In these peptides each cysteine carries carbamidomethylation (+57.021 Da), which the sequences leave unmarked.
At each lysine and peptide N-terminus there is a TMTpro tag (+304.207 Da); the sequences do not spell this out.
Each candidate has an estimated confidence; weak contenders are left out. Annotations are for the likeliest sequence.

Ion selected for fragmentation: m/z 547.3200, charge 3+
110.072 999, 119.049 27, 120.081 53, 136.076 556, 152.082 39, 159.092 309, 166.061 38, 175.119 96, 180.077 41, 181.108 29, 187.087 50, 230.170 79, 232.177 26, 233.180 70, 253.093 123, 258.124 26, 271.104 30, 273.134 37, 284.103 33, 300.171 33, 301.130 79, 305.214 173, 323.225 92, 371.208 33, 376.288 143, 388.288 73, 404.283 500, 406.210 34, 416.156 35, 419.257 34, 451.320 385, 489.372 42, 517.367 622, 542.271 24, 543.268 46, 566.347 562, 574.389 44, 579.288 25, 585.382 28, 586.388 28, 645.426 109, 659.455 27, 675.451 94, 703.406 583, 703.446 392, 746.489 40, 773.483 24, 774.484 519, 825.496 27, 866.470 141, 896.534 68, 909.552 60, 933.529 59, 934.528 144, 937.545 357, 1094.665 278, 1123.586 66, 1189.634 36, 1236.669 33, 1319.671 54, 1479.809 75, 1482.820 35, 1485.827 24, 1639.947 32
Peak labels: 451.320 [y1 +K] | 566.347 [y2 +D] | 703.406 [y3 +H] | 866.470 [y4 +Y] | 1123.586 [y6 +WA] | 1236.669 [y7 +I] | 404.283 [b1 +V] | 517.367 [b2 +I] | 703.446 [b3 +W] | 774.484 [b4 +A] | 937.545 [b5 +Y] | 1189.634 [b7 +HD] | 376.288 [a1] | 489.372 [a2] | 675.451 [a3] | 746.489 [a4] | 909.552 [a5] | 1639.947 [precursor] | 253.093 [HD internal] | 258.124 [WA internal] | 273.134 [YH-28 internal] | 300.171 [IW internal] | 301.130 [YH internal] | 371.208 [IWA internal] | 416.156 [YHD internal] | 110.072 [immonium H] | 136.076 [immonium Y] | 159.092 [immonium W] | 305.214 [whole tag]
Suggested sequence: VIWAYHDK, confident
Modified residues: only the fixed ones; Formula: C66[13C]14H120N14[15N]4O18; Calculated monoisotopic mass: 1638.9379 Da; Mass error: +0.2 ppm; Bonds covered: 7 of 7; Stretches of unproven order: none

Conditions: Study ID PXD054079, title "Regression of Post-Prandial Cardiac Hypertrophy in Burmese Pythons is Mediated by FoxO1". The origin of the sample is Python bivittatus. Sample conditions: material: heart ventricle tissue; mixed: pooled feeding timepoints (TMT multiplex). Enzymatic digestion was performed using trypsin. Spectra from Q Exactive HF-X. Note that fragments of known charge are reported as if singly charged.